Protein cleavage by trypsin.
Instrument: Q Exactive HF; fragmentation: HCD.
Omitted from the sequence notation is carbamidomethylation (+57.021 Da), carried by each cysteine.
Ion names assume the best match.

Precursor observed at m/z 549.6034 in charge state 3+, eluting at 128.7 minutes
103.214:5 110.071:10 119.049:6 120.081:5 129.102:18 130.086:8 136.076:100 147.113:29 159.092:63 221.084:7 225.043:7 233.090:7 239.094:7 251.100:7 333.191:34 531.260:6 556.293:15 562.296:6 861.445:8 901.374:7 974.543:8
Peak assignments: {"y1 +K": 147.113, "y2 +W": 333.191, "y5 +GTA": 562.296, "y8 +DIA": 861.445, "y10++ +HL": 556.293, "b7": 901.374, "y1-H2O": 129.102, "y1-NH3": 130.086, "a2": 251.100, "H immonium": 110.071, "Y immonium": 136.076, "W immonium": 159.092}
Interpretation: YDWAHLDIAGTAWK [0.99]
Elemental formula: C78H107N19O21 | Precursor error: -0.3 ppm | Explained intensity: 84% | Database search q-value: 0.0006 | Measured neutral mass: 1645.788 Da | Stretches of unproven order: Y1-A4, H5-L6, I8-A9, G10-A12